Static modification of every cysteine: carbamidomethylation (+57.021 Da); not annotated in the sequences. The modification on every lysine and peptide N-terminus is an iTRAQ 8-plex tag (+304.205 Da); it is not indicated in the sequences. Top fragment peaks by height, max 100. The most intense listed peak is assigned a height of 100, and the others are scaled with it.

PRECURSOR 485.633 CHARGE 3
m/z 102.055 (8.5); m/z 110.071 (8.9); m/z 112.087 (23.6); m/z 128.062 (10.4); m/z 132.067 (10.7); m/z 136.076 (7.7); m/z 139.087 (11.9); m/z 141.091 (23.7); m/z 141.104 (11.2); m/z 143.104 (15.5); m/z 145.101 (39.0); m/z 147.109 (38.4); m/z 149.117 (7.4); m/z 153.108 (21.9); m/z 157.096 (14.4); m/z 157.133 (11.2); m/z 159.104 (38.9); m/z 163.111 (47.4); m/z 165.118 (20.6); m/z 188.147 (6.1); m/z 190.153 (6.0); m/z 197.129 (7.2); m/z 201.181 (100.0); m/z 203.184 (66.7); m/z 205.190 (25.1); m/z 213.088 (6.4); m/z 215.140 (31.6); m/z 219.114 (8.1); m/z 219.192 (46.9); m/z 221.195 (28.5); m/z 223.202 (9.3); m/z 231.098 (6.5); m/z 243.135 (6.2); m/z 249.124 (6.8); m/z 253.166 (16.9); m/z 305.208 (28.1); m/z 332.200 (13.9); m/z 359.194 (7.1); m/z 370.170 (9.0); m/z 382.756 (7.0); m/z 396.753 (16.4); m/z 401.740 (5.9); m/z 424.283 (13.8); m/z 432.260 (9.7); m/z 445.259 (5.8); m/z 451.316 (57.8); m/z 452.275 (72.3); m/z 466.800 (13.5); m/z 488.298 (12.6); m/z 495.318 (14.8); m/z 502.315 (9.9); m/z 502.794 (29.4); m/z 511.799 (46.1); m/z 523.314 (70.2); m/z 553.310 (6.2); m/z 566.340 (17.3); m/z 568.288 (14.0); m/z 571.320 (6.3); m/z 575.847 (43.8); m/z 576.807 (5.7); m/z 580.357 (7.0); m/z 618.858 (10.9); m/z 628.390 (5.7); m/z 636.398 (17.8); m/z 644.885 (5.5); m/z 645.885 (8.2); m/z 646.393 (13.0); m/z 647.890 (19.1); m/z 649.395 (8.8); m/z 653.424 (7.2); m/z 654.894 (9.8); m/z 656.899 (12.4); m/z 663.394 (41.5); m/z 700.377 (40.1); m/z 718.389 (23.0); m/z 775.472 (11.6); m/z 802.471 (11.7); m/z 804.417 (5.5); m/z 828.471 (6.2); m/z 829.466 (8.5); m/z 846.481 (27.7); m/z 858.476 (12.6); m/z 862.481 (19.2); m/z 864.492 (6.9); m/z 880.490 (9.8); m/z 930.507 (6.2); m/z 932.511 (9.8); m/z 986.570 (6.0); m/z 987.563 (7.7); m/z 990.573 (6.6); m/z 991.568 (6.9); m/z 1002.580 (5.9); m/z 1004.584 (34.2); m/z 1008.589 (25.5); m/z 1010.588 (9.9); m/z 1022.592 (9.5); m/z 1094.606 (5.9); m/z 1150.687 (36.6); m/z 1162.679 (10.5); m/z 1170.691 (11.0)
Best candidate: FAIRPDK (prob. 99%)
Modified residues: only the fixed ones; Formula: C53[13C]14H111N17[15N]2O16; Calculated monoisotopic mass: 1453.8867 Da; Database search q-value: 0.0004; Residues whose order the peaks leave open: none
Peak annotations:
  451.32 y1
  566.34 y2
  663.39 y3
  332.20 y3(2+)
  466.80 y5(2+)
  502.32 y6(2+)
  452.28 b1
  523.31 b2
  636.40 b3
  396.75 b4(2+)
  1004.58 b6
  502.79 b6(2+)
  802.47 y4-NH3
  401.74 y4-NH3(2+)
  775.47 b4-NH3
  986.57 b6-H2O
  987.56 b6-NH3
  424.28 a1
  495.32 a2
  112.09 imm R-NH3
  305.21 intact tag

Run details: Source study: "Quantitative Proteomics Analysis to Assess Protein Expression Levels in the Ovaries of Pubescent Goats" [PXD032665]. Sample origin: Capra hircus. Ovarian proteins extracted, trypsin digested, iTRAQ labelled and pooled; Easy-nLC 1200 C18 nano-LC (60 min gradient) coupled to Orbitrap Exploris 480, nano-ESI positive, data-dependent acquisition with HCD. Sample conditions: strain: Anhui white goat; material: ovary; itraq mix: prepubertal and pubertal ovaries. Protein digestion was performed with trypsin.